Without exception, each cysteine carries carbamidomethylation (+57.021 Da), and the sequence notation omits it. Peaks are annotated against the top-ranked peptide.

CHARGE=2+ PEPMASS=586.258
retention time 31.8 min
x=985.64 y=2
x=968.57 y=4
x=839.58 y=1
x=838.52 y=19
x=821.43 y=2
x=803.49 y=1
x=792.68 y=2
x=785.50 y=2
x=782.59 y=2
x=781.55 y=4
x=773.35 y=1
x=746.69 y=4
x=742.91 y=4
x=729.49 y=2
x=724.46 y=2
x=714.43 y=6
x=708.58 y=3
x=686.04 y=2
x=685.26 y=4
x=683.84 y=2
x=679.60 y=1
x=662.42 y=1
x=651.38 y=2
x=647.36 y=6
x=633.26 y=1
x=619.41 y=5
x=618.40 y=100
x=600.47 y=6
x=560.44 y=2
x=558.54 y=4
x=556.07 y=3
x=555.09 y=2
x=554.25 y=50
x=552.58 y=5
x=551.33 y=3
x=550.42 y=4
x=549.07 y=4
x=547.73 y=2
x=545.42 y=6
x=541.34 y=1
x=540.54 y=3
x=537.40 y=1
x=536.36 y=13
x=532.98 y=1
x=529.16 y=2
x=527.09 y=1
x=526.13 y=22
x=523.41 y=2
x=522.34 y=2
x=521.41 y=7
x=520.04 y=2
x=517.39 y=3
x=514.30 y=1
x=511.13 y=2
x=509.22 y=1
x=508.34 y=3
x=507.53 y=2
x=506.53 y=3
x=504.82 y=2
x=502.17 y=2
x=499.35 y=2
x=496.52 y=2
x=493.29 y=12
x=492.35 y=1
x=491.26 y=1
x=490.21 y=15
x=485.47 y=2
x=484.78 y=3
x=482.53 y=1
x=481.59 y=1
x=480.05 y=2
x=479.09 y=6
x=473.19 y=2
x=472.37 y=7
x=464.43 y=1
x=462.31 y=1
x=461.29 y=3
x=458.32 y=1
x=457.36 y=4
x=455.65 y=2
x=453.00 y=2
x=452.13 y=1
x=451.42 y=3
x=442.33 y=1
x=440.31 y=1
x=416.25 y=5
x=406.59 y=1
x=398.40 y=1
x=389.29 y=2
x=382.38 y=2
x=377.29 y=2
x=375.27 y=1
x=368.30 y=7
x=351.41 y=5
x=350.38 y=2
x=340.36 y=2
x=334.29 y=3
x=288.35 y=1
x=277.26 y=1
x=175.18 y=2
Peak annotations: y3 = 351.41, y5 = 521.41, y6 = 618.40, y7 = 781.55, y8 = 838.52, y9 = 985.64, y9^2+ = 493.29, b5 = 554.25, y6-H2O = 600.47, b5-H2O = 536.36, y5 isotope = 522.34, b5-H2O isotope = 537.40, b5 isotope = 555.09, y6 isotope = 619.41, y7 isotope = 782.59, y8 isotope = 839.58
Candidates: {"GEM(+15.99)GYPGIM(+15.99)GK": "99%"}
Modifications: oxidation on M3 and oxidation on M9
Intensity explained: 49%
Cleavages seen: 6 of 10
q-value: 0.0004
Measured neutral mass: 1170.501 Da
Residues the ladder does not order: G1-E2, G7-I8, M9-K11

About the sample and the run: Organism: Drosophila melanogaster. Protein digestion was performed with trypsin. Run on LTQ Orbitrap Elite, fragmented with CID. The fragment scans are low resolution (about ±0.5 m/z).